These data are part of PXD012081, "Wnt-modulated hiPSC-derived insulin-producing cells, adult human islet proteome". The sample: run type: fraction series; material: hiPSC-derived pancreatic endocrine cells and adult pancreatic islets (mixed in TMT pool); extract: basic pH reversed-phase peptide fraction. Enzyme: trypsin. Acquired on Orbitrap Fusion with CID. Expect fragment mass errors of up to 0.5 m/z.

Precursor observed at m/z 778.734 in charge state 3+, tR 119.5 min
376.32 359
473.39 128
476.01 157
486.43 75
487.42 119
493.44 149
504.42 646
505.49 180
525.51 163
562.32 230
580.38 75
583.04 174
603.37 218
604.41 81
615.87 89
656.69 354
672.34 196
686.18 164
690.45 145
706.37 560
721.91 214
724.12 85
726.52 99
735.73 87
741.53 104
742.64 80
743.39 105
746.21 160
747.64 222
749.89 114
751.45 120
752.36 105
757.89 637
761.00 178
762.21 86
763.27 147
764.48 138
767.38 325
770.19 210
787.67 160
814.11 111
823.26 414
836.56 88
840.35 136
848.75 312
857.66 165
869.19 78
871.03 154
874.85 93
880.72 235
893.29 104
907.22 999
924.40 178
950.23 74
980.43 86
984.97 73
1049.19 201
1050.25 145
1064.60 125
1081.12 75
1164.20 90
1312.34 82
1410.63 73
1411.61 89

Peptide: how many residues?
A total of 16 residues.

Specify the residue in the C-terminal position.
K, lysine.

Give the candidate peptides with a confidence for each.
[TMT6plex]-C[Carbamidomethyl]TAPQYVDFVM[Oxidation]SSVQK[TMT6plex]
Match probability: 99%

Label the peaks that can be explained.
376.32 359 y1
473.39 128 none
476.01 157 none
486.43 75 y2-18
487.42 119 none
493.44 149 none
504.42 646 y2
505.49 180 y2 13C
525.51 163 none
562.32 230 b3
580.38 75 none
583.04 174 b8(2+)
603.37 218 y3
604.41 81 y3 13C
615.87 89 none
656.69 354 b9(2+)
672.34 196 y4-18
686.18 164 none
690.45 145 y4
706.37 560 none
721.91 214 none
724.12 85 none
726.52 99 none
735.73 87 none
741.53 104 none
742.64 80 none
743.39 105 none
746.21 160 none
747.64 222 none
749.89 114 none
751.45 120 none
752.36 105 none
757.89 637 none
761.00 178 none
762.21 86 none
763.27 147 none
764.48 138 none
767.38 325 none
770.19 210 none
787.67 160 none
814.11 111 b12-18(2+)
823.26 414 b12(2+)
836.56 88 none
840.35 136 none
848.75 312 none
857.66 165 none
869.19 78 none
871.03 154 none
874.85 93 none
880.72 235 none
893.29 104 none
907.22 999 b14-18(2+)
924.40 178 y6
950.23 74 b6
980.43 86 b15(2+)
984.97 73 none
1049.19 201 none
1050.25 145 none
1064.60 125 none
1081.12 75 none
1164.20 90 none
1312.34 82 none
1410.63 73 b10
1411.61 89 none

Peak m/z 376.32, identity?
m/z: 376.32 | Ion: y1 | Description: the last residue (K), charge 1+